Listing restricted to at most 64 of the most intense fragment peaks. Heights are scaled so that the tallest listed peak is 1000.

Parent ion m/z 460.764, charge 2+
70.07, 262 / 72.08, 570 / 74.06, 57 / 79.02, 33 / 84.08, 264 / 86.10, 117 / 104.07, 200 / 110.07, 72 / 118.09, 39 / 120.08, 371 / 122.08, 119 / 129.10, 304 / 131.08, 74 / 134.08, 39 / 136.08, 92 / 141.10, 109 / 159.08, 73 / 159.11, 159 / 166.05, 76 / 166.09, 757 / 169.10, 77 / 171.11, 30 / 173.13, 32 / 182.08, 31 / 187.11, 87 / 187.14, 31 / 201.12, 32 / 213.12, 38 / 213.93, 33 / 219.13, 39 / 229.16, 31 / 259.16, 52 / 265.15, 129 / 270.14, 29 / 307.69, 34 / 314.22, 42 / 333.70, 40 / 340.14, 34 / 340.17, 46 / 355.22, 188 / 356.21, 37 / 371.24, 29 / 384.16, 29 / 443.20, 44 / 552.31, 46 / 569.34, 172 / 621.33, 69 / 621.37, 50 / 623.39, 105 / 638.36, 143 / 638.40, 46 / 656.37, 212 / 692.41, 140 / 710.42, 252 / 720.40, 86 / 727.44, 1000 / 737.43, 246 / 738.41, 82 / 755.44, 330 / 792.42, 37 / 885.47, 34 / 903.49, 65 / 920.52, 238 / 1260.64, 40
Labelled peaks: 166.09 -> y1 | 265.15 -> y2 | 792.42 -> y8 | 314.22 -> b3 | 569.34 -> b6 | 656.37 -> b7 | 755.44 -> b8 | 169.10 -> b2-NH3 | 552.31 -> b6-NH3 | 638.36 -> b7-H2O | 737.43 -> b8-H2O | 738.41 -> b8-NH3 | 727.44 -> a8 | 920.52 -> precursor | 131.08 -> internal-AS-CO | 159.08 -> internal-AS | 159.11 -> internal-SV-CO | 187.11 -> internal-SV | 70.07 -> imm(P) | 72.08 -> imm(V) | 84.08 -> imm(K-NH3) | 120.08 -> imm(F)
Peptide: KGKSPASVF 99%
Formula: C42H69N11O12
Cleavages seen: 5 of 8
Species: Homo sapiens

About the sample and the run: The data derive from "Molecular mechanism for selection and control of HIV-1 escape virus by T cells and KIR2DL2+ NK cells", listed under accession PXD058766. The study's record names Homo sapiens and Human immunodeficiency virus 1. Sample conditions: strain: CD4.221-C*12:02; material: B lymphoblastoid cells; treatment: HIV-1 NL4-3 infection; genotype: virus wild type; time: 3 days post infection; extract: HLA class I peptides (W6/32 immunoprecipitation); fraction: even fraction pool. Keep in mind that nobody digested this sample with a protease before measuring it. MS/MS acquired on Q Exactive HF.